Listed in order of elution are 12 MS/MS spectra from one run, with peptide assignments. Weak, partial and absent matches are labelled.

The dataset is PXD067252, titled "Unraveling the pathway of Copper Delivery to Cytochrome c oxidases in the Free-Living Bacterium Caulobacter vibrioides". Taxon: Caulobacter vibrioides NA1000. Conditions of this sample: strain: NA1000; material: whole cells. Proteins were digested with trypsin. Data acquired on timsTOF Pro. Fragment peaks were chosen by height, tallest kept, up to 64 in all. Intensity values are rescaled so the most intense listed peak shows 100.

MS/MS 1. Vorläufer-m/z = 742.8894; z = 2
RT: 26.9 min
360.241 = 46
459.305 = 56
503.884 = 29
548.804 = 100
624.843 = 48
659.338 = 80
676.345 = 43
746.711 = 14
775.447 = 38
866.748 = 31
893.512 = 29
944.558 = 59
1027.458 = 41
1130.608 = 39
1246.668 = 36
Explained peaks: 360.24 = y3 | 459.31 = y4 | 944.56 = y9 | 1130.61 = y11
First choice: APADGEGLSIDVKGR (confidence 90%)
Elemental formula: C62H105N19O23 | Precursor error: +0.8 ppm | Cleavages seen: 4 of 14 | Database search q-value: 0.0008 | From protein: Cell shape-determining protein MreB (mreB, A0A0H3C7V4) | Protein positions: 224-238 | Taxon: Caulobacter vibrioides | Neutral mass: 1483.764 Da | Order taken from the database: A1-D4, G5-E6, G7-D11, K13-R15

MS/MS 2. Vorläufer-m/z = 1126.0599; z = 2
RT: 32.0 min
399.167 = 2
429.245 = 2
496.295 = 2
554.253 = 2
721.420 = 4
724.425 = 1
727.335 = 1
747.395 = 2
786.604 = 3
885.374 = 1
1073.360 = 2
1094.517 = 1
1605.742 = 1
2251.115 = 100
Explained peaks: 496.30 = y4 | 721.42 = y6 | 1094.52 = y9 | 2251.12 = precursor
First choice: LSSVFLSATNHEEDQPAHLR (confidence 60%)
Neutral mass: 2250.105 Da

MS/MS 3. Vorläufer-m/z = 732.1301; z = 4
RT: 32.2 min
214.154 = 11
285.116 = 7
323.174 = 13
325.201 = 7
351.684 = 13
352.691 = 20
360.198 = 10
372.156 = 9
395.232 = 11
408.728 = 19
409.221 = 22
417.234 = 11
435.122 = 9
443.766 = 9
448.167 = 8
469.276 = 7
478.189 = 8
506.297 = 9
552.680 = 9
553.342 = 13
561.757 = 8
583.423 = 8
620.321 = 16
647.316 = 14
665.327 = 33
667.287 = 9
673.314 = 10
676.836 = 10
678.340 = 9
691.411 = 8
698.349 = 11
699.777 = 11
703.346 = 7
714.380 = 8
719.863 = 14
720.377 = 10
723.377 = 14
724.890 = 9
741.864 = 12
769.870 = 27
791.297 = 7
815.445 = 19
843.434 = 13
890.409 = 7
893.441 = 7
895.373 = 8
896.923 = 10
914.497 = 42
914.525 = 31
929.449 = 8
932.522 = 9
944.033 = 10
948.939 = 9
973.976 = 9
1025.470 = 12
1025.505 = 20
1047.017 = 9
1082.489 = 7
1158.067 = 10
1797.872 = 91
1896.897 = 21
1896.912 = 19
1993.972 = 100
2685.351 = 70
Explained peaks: 214.15 = a2 | 323.17 = b7-H2O++ | 351.68 = b8-H2O++ | 409.22 = b5-H2O | 417.23 = b9++ | 665.33 = y18+++ | 676.84 = y11++ | 698.35 = y19+++ | 703.35 = b8-NH3 | 714.38 = b16-NH3++ | 720.38 = b8 | 769.87 = y13++ | 815.45 = b9-H2O | 914.53 = b10-H2O | 932.52 = b10 | 1047.02 = y19++ | 1896.91 = y17 | 1993.97 = y18
First choice: QIAGGVHGLVPVGTTGETSTLSHEEHRR (confidence 90%)
Elemental formula: C123H201N41O42 | Precursor error: +2.1 ppm | Cleavages seen: 6 of 27 | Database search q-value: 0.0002 | From protein: 4-hydroxy-tetrahydrodipicolinate synthase (dapA, Q9A900) | Protein positions: 34-61 | Taxon: Caulobacter vibrioides | Neutral mass: 2924.491 Da | Order taken from the database: Q1-G8, V12-T15, G16-E17, T18-R28

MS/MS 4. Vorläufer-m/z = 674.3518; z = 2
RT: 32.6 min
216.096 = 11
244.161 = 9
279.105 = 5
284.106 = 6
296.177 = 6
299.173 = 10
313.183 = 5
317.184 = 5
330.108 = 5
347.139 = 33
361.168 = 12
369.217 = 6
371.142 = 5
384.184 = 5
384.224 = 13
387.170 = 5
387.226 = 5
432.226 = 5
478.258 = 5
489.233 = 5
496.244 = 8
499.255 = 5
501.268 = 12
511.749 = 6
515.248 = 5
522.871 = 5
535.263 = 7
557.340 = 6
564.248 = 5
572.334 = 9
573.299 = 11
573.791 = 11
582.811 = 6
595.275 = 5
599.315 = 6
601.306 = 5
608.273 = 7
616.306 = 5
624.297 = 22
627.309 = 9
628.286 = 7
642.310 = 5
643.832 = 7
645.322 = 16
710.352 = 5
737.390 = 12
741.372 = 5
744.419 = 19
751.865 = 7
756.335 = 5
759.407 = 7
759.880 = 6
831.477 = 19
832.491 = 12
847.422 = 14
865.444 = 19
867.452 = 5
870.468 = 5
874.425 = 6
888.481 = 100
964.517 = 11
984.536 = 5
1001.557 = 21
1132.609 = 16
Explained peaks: 216.10 = b2 | 330.11 = b3-NH3 | 347.14 = b3 | 744.42 = y7 | 870.47 = y9-H2O | 888.48 = y9 | 984.54 = y10-NH3 | 1001.56 = y10 | 1132.61 = y11
First choice: TNMIGSSLSNVPK (confidence 90%)
Elemental formula: C56H98N16O20S | Precursor error: +2.0 ppm | Cleavages seen: 4 of 12 | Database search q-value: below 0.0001 | From protein: TonB-dependent receptor (CCNA_01585, A0A0H3C7T0) | Protein positions: 581-593 | Taxon: Caulobacter vibrioides | Neutral mass: 1346.689 Da | Order taken from the database: T1-N2, G5-S6, S7-K13

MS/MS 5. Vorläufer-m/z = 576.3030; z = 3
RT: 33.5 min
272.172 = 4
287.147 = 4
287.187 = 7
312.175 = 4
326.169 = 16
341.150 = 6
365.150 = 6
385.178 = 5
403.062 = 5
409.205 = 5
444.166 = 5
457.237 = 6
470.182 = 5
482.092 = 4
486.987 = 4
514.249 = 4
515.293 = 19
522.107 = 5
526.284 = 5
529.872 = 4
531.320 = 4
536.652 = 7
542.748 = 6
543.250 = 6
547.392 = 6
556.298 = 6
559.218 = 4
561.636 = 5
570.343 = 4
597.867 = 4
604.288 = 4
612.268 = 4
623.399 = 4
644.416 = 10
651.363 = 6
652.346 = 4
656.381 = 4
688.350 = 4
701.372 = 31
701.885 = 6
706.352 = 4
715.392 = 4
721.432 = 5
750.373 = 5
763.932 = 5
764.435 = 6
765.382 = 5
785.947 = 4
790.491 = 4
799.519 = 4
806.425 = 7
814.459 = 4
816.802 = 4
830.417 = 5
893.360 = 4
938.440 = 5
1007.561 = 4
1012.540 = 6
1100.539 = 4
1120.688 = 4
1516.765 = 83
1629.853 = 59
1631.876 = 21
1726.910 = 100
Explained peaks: 326.17 = b3 | 409.21 = b4-H2O | 515.29 = y8++ | 542.75 = b10++ | 543.25 = b10++ isotope | 701.37 = y12++ | 750.37 = y13-NH3++ | 806.43 = y14-H2O++ | 1012.54 = y8-NH3 | 1516.77 = y13 | 1629.85 = y14 | 1726.91 = precursor
First choice: PLDTAAEDRDLILER (confidence 90%)
Elemental formula: C73H123N21O27 | Precursor error: -1.5 ppm | Cleavages seen: 5 of 14 | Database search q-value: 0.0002 | From protein: Hydrophobic ligand-binding SRPBCC domain protein (CCNA_03173, A0A0H3CE50) | Protein positions: 2-16 | Taxon: Caulobacter vibrioides | Neutral mass: 1725.887 Da | Order taken from the database: T4-E7, D8-D10, L11-R15

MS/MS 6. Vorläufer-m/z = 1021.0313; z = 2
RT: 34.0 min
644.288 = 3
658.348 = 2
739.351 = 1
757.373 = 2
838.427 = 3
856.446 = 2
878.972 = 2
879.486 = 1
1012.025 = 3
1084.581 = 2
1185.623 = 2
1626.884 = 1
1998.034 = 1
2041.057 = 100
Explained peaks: 644.29 = b7 | 658.35 = y6 | 739.35 = b8-H2O | 757.37 = b8 | 838.43 = b9-H2O | 856.45 = b9 | 1012.03 = precursor-H2O++ | 1084.58 = y11 | 1185.62 = y12 | 1626.88 = y17 | 2041.06 = precursor
First choice: GIDEGATLVTGGVGRPEGLDK (confidence 90%)
Elemental formula: C86H145N25O32 | Precursor error: -0.3 ppm | Cleavages seen: 6 of 20 | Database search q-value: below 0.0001 | From protein: Aldehyde dehydrogenase (CCNA_00424, A0A0H3C6U9) | Protein positions: 336-356 | Taxon: Caulobacter vibrioides | Neutral mass: 2040.048 Da | Order taken from the database: G1-E4, G5-T7, G11-R15, P16-K21

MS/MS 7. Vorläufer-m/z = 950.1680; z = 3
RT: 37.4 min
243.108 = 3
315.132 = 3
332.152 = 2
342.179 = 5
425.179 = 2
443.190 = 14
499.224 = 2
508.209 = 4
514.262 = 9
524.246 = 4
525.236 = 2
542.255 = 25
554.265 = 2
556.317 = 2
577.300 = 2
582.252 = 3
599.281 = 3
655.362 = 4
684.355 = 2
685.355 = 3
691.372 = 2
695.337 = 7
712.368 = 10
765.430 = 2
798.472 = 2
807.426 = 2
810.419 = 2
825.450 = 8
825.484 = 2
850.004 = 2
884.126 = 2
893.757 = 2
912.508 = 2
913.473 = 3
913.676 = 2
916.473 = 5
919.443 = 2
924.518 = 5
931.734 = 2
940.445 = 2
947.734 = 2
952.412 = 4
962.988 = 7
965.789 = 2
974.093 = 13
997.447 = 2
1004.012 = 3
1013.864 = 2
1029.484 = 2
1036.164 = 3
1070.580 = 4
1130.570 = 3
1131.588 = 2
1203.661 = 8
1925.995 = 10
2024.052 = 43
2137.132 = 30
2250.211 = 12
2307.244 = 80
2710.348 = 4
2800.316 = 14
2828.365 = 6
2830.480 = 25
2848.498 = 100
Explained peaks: 243.11 = int(NQ) | 315.13 = b3 | 342.18 = int(NQV) | 425.18 = b4-H2O | 443.19 = b4 | 514.26 = a5 | 524.25 = b5-H2O | 525.24 = b5-NH3 | 542.26 = b5 | 556.32 = y5 | 577.30 = y11++ | 582.25 = b6-NH3 | 599.28 = b6 | 655.36 = y12++ | 695.34 = b7-NH3 | 712.37 = b7 | 807.43 = b8-H2O | 810.42 = y16-H2O++ | 825.45 = b8 | 924.52 = b9 | 962.99 = y19++ | 1004.01 = y20-NH3++ | 1203.66 = y24++ | 2024.05 = y20 | 2137.13 = y21 | 2250.21 = y22 | 2307.24 = y23 | 2848.50 = precursor
First choice: AENQVGLIVTEGTGVARPASLNDANVPR (confidence 90%)
Elemental formula: C120H202N38O42 | Precursor error: -0.6 ppm | Cleavages seen: 10 of 27 | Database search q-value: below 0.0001 | From protein: Old yellow enzyme (OYE)-family NADH:flavin oxidoreductase (CCNA_02213, A0A0H3C8H7) | Protein positions: 48-75 | Taxon: Caulobacter vibrioides | Neutral mass: 2847.482 Da | Order taken from the database: A1-N3, T10-A16, P18-D23, A24-R28

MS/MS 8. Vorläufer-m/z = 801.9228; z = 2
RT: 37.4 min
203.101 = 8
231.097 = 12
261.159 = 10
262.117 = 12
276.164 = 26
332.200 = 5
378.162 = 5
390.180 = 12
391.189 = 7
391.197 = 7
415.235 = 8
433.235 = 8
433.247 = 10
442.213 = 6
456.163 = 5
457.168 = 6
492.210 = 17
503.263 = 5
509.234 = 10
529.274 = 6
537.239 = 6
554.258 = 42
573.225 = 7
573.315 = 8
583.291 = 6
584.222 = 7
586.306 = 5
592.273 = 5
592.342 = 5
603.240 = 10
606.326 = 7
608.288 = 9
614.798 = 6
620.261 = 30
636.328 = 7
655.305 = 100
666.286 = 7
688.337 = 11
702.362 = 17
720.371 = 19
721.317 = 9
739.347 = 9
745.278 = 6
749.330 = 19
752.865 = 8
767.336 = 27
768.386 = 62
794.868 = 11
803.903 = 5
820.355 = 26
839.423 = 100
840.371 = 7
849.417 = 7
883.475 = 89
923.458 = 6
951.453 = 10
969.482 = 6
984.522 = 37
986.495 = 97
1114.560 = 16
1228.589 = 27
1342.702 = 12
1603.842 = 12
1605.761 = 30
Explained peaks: 261.16 = b2 | 332.20 = b3 | 415.24 = b4-H2O | 433.25 = b4 | 636.33 = y11++ | 702.36 = b6-H2O | 720.37 = b6 | 883.48 = y8 | 984.52 = y9 | 1342.70 = y12
First choice: FLATWTPAANNQLR (confidence 90%)
Elemental formula: C73H111N21O20 | Precursor error: -0.2 ppm | Cleavages seen: 5 of 13 | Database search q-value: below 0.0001 | From protein: TonB-dependent receptor protein (CCNA_00224, A0A0H3C698) | Protein positions: 425-438 | Taxon: Caulobacter vibrioides | Neutral mass: 1601.831 Da | Order taken from the database: F1-L2, P7-R14

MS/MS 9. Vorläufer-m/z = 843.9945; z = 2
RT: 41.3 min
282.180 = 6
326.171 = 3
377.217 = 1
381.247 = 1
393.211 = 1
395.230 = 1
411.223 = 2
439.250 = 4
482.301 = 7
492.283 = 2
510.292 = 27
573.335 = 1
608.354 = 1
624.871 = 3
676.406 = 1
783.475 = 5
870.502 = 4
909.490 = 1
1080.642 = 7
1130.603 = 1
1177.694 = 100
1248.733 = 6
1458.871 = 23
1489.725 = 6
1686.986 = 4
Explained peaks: 282.18 = int(PLA) | 326.17 = b3 | 377.22 = y3 | 395.23 = int(PPIS) | 411.22 = int(EPLA) | 439.25 = b4 | 482.30 = a5 | 492.28 = b5-H2O | 510.29 = b5 | 573.34 = y5 | 624.87 = y12++ | 783.48 = y7 | 870.50 = y8 | 1080.64 = y10 | 1177.69 = y11 | 1248.73 = y12 | 1458.87 = y14 | 1686.99 = precursor
First choice: VEPLAPPISPLPVTTR (confidence 99%)
Elemental formula: C78H131N19O22 | Precursor error: +1.7 ppm | Cleavages seen: 9 of 15 | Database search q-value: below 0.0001 | From protein: Polyprenyl-phosphate beta-D-glucosyltransferase (CCNA_02983, A0A0H3CC09) | Protein positions: 2-17 | Taxon: Caulobacter vibrioides | Neutral mass: 1685.974 Da | Order taken from the database: V1-E2, P7-I8, P10-L11, P12-V13, T14-R16

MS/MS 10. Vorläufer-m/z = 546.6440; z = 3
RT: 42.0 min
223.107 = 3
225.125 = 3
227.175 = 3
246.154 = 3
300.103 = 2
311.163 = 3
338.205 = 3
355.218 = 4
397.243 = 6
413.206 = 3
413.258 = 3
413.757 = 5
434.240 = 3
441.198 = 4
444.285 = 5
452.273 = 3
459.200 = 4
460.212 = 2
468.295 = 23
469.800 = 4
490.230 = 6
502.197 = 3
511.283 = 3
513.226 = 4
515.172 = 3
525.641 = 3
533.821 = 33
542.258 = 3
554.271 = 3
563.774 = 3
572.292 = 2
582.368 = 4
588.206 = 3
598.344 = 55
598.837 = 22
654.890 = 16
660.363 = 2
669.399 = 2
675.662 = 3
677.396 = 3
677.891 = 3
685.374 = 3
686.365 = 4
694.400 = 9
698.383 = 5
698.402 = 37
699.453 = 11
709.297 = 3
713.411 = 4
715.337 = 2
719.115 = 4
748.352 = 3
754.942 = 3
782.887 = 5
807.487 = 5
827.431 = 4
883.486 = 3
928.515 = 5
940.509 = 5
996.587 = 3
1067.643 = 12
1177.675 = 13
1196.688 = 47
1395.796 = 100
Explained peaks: 225.13 = b2-H2O | 227.18 = int(LL) | 468.30 = y4 | 533.82 = y9++ | 572.29 = b5 | 598.34 = y10++ | 654.89 = y11++ | 694.40 = y6-NH3 | 698.40 = y12++ | 754.94 = y13++ | 807.49 = y7-NH3 | 1177.68 = y10-H2O | 1395.80 = y12
First choice: EISIEELLSRPPVR (confidence 90%)
Elemental formula: C72H124N20O23 | Precursor error: -2.8 ppm | Cleavages seen: 6 of 13 | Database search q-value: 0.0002 | From protein: UDP-N-acetylglucosamine 4,6-dehydratase/UDP-D-quinovosamine 4-dehydrogenase (CCNA_03316, A0A0H3CEK5) | Protein positions: 259-272 | Taxon: Caulobacter vibrioides | Neutral mass: 1636.910 Da | Order taken from the database: E6-R10, P11-R14

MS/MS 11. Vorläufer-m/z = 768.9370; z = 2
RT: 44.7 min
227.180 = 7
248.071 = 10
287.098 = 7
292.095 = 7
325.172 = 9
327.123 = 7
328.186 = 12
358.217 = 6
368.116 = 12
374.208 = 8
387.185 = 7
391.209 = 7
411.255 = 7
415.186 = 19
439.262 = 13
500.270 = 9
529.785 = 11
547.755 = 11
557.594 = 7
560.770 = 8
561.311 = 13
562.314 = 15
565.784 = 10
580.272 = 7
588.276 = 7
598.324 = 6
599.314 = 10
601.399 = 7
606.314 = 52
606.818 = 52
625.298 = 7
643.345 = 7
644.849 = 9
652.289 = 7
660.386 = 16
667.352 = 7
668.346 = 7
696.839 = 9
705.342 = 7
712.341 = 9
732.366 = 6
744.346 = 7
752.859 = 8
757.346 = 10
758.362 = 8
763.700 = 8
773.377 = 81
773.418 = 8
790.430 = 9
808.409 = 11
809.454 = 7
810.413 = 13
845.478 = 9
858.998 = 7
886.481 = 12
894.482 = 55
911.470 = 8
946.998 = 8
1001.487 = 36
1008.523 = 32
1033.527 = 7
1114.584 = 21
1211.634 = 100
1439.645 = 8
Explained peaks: 227.18 = b2 | 606.31 = y11++ | 606.82 = y11++ isotope | 773.38 = y7 | 886.48 = y8 | 1001.49 = y9 | 1114.58 = y10 | 1211.63 = y11
First choice: LIVPLDLPTVDDAR (confidence 90%)
Elemental formula: C69H117N17O22 | Precursor error: +2.3 ppm | Cleavages seen: 6 of 13 | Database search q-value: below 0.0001 | From protein: Orotidine 5'-phosphate decarboxylase (pyrF, B8GXJ5) | Protein positions: 7-20 | Taxon: Caulobacter vibrioides | Neutral mass: 1535.859 Da | Order taken from the database: P8-R14

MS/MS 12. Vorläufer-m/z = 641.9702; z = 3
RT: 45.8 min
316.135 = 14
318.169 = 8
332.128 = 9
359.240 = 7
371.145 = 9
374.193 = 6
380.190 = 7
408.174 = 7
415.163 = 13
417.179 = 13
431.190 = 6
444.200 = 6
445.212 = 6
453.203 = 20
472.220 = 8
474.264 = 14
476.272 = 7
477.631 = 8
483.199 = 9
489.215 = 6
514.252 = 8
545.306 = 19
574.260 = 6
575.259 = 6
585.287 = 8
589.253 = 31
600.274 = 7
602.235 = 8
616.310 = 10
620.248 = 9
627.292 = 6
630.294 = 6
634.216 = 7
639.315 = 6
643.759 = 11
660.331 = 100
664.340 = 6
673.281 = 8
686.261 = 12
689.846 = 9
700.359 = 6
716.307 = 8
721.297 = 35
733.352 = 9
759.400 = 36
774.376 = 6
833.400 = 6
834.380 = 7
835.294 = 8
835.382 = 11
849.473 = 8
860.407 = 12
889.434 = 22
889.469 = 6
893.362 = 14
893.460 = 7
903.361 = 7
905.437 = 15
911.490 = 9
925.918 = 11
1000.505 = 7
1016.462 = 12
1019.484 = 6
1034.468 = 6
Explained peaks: 316.14 = b3-H2O | 332.13 = int(AEM) | 359.24 = y3 | 417.18 = int(MVDA) | 444.20 = b4-H2O | 445.21 = int(MIAE) | 474.26 = y4 | 489.22 = int(TMQQ) | 545.31 = y5 | 660.33 = y6 | 721.30 = b6 | 759.40 = y7 | 834.38 = b7 | 905.44 = b8 | 1016.46 = b9-H2O | 1019.48 = y9 | 1034.47 = b9
First choice: TTMQQMIAEMVDADIAR (confidence 99%)
Elemental formula: C78H134N22O28S3 | Precursor error: -0.6 ppm | Cleavages seen: 9 of 16 | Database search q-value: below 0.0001 | From protein: GDP-mannose 4,6-dehydratase (gmd, O85352) | Protein positions: 305-321 | Taxon: Caulobacter vibrioides | Neutral mass: 1922.889 Da | Order taken from the database: T1-M6, I15-R17